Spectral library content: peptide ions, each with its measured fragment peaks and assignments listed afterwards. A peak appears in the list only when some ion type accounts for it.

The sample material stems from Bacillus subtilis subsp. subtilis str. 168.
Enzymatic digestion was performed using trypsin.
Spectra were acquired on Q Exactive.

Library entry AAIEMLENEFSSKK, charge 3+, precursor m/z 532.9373
102.0554 = 46 = Imm-E
104.0533 = 14 = Imm-M
115.0868 = 91 = a2
120.0811 = 100 = Imm-F
129.1023 = 78 = y1-H2O
130.0866 = 28 = y1-NH3
143.0813 = 50 = b2
147.1127 = 44 = y1
216.1353 = 8 = y4-H2O²⁺
314.1691 = 10 = internal AIE
356.1655 = 7 = internal IEM-H2O
362.2432 = 11 = y3
374.1755 = 16 = internal IEM
449.2714 = 19 = y4
509.2590 = 11 = y13³⁺
596.3422 = 27 = y5
725.3837 = 10 = y6
839.4244 = 49 = y7
951.4513 = 16 = y8-NH3
968.4695 = 61 = y8
1081.5441 = 39 = y9
1212.5825 = 18 = y10
Match probability: 99%

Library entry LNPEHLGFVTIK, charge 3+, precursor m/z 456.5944
102.0552 = 10 = Imm-E
110.0717 = 95 = Imm-H
120.0811 = 68 = Imm-F
129.1024 = 100 = y1-H2O
130.0865 = 67 = y1-NH3
147.1129 = 87 = y1
200.1396 = 31 = a2
211.1081 = 41 = b2-NH3
228.1345 = 37 = b2
260.1967 = 21 = y2
361.2438 = 16 = y3
364.1621 = 15 = internal PEH
664.4050 = 17 = y6
777.4810 = 17 = y7
Match probability: 99%

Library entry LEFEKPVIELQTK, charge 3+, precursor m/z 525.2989
101.0714 = 19 = Imm-Q
102.0556 = 16 = Imm-E
120.0809 = 33 = Imm-F
129.1025 = 100 = y1-H2O
130.0864 = 11 = y1-NH3
147.1128 = 19 = y1
215.1392 = 72 = a2
243.1344 = 24 = b2
248.1619 = 8 = y2
489.3047 = 7 = y4
618.3439 = 7 = y5
722.3832 = 8 = y12-NH3²⁺
731.4318 = 8 = y6
927.5553 = 39 = y8
Match probability: 99%

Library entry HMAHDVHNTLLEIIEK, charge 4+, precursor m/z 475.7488
102.0555 = 20 = Imm-E
110.0716 = 100 = Imm-H
129.1025 = 37 = y1-H2O
130.0867 = 19 = y1-NH3
147.1131 = 51 = y1
241.1124 = 8 = a2
258.1445 = 55 = y2-H2O
269.1064 = 32 = b2
276.1562 = 52 = y2
356.2201 = 20 = internal LLE
389.2391 = 34 = y3
414.6826 = 14 = b7²⁺
471.7031 = 15 = b8²⁺
502.3251 = 21 = y4
513.2208 = 17 = b9-H2O²⁺
522.2292 = 8 = b9²⁺
592.2256 = 10 = b5
613.3595 = 8 = y5-H2O
631.3652 = 23 = y5
691.2929 = 8 = b6
744.4529 = 20 = y6
Match probability: 99%

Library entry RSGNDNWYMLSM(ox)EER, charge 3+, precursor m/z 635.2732
102.0559 = 4 = Imm-E
104.0535 = 8 = Imm-M
136.0759 = 100 = Imm-Y
158.0928 = 4 = y1-NH3
159.0917 = 62 = Imm-W
175.1188 = 24 = y1
304.1619 = 11 = y2
530.2318 = 13 = b5
603.2759 = 24 = y5-CH4SO
644.2747 = 35 = b6
667.2677 = 16 = y5
716.3566 = 19 = y6-CH4SO
780.3552 = 16 = y6
802.3600 = 12 = a7
830.3589 = 25 = b7
847.3969 = 22 = y7-CH4SO
911.3895 = 17 = y7
965.4246 = 3 = a8
993.4214 = 12 = b8
1010.4554 = 7 = y8-CH4SO
1074.4683 = 6 = y8
1124.4528 = 5 = b9
Match probability: 99%